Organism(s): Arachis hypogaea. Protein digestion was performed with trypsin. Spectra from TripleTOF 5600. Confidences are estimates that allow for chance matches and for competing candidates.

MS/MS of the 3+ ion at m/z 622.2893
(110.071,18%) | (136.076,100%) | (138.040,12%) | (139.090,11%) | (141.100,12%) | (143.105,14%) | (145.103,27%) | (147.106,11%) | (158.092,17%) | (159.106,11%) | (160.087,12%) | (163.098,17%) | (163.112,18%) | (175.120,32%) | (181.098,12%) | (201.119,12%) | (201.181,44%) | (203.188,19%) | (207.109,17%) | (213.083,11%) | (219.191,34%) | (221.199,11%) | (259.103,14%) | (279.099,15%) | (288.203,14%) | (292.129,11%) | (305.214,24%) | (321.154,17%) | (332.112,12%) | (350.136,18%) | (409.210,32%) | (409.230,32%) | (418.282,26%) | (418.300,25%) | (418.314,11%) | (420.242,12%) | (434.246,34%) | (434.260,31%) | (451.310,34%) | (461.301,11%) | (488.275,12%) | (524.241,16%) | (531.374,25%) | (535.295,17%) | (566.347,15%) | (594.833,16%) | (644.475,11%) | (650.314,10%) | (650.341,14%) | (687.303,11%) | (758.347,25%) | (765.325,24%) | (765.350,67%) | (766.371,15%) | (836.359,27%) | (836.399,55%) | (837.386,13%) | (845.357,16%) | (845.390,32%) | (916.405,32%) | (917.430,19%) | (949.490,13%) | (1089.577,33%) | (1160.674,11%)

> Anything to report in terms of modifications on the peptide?
Yes, an iTRAQ 8-plex tag on the N-terminus and deamidation on N3.

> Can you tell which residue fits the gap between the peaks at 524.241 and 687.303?
A difference of 163.062 is observed; it matches tyrosine (Y), residue mass 163.063.

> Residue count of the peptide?
Residue count: 14.

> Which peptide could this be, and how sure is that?
[+304.2054]-ETN[+0.9840]DAIASAYDAYR (98%)

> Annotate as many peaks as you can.
136.08 -> imm. Y; 158.09 -> y1-NH3; 175.12 -> y1; 305.21 -> whole tag; 321.15 -> y2-NH3; 332.11 -> int TN[+0.9840]D; 350.14 -> int AYD; 434.26 -> b1; 524.24 -> y4; 535.30 -> b2; 650.34 -> b3; 687.30 -> y5; 758.35 -> y6; 765.35 -> b4; 836.40 -> b5; 845.39 -> y7; 916.41 -> y8; 949.49 -> b6

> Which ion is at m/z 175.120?
mz=175.120; ion=y1; description=the last residue (R), charge 1+

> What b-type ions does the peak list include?
b1, b2, b3, b4, b5 and b6.